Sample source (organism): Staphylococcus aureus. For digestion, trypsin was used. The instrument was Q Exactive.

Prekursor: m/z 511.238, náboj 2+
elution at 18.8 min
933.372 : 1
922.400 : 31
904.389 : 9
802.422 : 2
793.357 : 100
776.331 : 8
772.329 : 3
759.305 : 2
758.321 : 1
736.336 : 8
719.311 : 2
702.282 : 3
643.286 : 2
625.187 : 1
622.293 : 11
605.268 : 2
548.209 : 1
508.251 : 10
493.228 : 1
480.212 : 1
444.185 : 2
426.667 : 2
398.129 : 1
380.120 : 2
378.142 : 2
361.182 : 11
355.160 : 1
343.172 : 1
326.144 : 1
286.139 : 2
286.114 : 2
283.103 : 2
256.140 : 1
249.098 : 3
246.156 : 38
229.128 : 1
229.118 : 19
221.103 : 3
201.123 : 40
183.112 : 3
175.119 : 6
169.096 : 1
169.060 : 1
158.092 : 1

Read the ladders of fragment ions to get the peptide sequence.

For the precursor at m/z 511.238 in charge state 2+, the neutral mass is 1020.461 Da.

y series read C-terminus first; origin at water plus a proton (19.018):
y1 175.119: +156.101 = R
y2 246.156: +71.037 = A
y3 361.182: +115.026 = D
y4 508.251: +147.069 = F
y5 622.293: +114.042 = N
y6 736.336: +114.043 = N
y7 793.357: +57.021 = G
y8 922.400: +129.043 = E
Gap between the last y ion and the whole peptide (MH+): 99.07 = V

Reading the b ions from the N-terminus, with a proton (1.007) as the start:
b2 229.118: +228.111 = a gap that fits D + L/I, or E + V, or M + P (order open)
b3 286.139: +57.021 = G

Peptide: VEGNNFDAR | calculated mass: 1020.462 Da.

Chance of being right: 99%
What each peak is: y_1 175.119 | y_2 246.156 | y_3 361.182 | y_4 508.251 | y_5 622.293 | y_6 736.336 | y_7 793.357 | y_8 922.400 | b_2 229.118 | b_3 286.139 | y_1-NH3 158.092 | y_2-NH3 229.128 | y_3-H2O 343.172 | y_5-NH3 605.268 | y_6-NH3 719.311 | y_8-H2O 904.389 | b_6-H2O 643.286 | a_2 201.123 | int GNN 286.114